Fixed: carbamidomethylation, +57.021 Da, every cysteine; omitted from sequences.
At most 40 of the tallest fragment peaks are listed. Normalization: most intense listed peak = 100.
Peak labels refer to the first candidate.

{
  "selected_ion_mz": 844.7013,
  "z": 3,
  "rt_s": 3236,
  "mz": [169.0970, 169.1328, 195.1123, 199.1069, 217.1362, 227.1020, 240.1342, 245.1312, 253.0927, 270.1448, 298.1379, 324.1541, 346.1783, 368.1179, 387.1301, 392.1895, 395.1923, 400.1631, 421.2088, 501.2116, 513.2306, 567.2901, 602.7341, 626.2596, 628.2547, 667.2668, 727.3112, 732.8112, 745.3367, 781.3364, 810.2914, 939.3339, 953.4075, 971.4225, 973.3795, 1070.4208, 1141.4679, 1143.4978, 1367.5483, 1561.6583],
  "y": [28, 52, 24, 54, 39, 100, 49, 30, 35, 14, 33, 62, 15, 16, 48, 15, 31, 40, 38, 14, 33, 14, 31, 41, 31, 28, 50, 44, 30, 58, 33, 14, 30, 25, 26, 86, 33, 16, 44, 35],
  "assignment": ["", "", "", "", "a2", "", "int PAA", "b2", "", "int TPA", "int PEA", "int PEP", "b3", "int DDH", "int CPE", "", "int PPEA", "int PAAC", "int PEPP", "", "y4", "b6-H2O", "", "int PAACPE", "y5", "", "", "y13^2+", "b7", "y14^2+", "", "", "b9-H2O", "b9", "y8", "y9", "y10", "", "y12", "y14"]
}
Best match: LMTPAACPEPPPEAPTEDDHDEL (0.99)
Mods: only the fixed ones; Monoisotopic mass: 2531.0832 Da; Intensity explained: 66%; Bonds covered: 11 of 22; Organism: Homo sapiens; Neutral mass: 2531.082 Da

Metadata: Sample: Homo sapiens. The technique used to fragment the peptides was HCD.